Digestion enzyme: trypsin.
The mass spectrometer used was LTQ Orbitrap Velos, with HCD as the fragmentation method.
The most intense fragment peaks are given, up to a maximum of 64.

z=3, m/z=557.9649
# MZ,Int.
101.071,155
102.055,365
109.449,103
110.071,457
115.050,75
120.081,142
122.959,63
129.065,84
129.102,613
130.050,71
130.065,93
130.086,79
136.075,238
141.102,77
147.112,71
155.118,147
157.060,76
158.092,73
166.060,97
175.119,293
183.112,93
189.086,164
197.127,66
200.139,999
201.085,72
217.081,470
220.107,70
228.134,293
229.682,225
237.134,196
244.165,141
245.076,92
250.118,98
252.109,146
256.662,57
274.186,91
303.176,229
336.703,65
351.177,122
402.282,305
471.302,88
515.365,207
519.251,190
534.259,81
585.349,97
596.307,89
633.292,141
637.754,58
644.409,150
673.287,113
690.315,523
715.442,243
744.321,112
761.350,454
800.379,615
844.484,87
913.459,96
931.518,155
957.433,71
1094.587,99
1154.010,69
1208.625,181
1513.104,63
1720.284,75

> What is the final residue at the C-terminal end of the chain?
Arginine, i.e. R.

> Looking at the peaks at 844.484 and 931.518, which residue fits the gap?
The step is 87.034; serine (S) has residue mass 87.032 and matches it.

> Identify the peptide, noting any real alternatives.
NIVHNYSEAEIKVR - very strong

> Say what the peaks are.
200.14 a(2), 110.07 immonium H, 102.06 immonium E, 402.28 y(3), 228.13 b(2), 175.12 y(1), 715.44 y(6), 136.08 immonium Y, 515.37 y(4), 1208.63 y(10), 931.52 y(8), 644.41 y(5), 351.18 int(VHN), 1094.59 y(9), 274.19 y(2), 596.31 y(10)-NH3++, 844.48 y(7), 158.09 y(1)-NH3, 957.43 b(8)
Likely interfering peptide: AKDLQDELAGNSEQR [z=3] - 303.18 y(2), 519.25 y(4), 633.29 y(5), 690.32 y(6), 761.35 y(7), 800.38 b(7), 913.46 b(8)